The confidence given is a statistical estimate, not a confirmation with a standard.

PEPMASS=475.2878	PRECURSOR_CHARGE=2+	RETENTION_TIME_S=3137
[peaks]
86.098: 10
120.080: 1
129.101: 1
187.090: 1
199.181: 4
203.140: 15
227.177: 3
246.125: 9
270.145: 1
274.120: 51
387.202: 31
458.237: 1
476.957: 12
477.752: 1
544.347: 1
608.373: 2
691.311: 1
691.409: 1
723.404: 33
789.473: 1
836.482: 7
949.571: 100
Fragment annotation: imm L/I 86.098 | y1-18 129.101 | a2 199.181 | b2 227.177 | y5 608.373 | y6 723.404 | y7 836.482 | precursor 949.571
Assignment: LLDYLKGK
P(correct): 0.90
PTMs: none; Chemical formula: C45H76N10O12; Theoretical neutral mass: 948.5644 Da; Bond coverage: 3 of 7; Source protein: Small ribosomal subunit protein uS15 (rpsO, Q3KI81); Protein positions: 66-73; Species: Pseudomonas fluorescens; Neutral mass: 948.561 Da; Order not fixed by the main ion series: Y4-K8

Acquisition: Material from Pseudomonas fluorescens was analysed. Sample details: material: cells; medium: BHI broth; time: 24 h growth; extract: whole-cell lysate, tryptic digest. Enzyme used for proteolysis: trypsin. Spectra were acquired on TripleTOF 6600.